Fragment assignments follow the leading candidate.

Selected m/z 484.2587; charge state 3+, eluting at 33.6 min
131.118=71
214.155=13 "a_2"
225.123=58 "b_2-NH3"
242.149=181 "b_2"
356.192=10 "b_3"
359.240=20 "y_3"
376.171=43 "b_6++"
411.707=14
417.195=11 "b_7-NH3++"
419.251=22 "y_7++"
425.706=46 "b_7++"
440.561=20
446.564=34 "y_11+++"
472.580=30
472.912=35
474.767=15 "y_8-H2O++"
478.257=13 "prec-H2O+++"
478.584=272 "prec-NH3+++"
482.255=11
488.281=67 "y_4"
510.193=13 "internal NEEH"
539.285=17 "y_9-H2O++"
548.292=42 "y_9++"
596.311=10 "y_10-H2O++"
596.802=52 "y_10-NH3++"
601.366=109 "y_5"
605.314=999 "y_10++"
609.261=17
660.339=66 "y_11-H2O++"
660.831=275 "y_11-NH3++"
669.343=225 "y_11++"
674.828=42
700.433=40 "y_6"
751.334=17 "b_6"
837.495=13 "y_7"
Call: LQNEEHVIEALR [0.99]
Error: -2.3 ppm
Intensity explained: 92%
Bond coverage: 8 of 11
Measured neutral mass: 1449.754 Da
Order not shown by the fragments: A10-R12

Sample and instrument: Experimental condition: run type: standard. How were the ions fragmented? By HCD. The sample consists of synthetic peptides.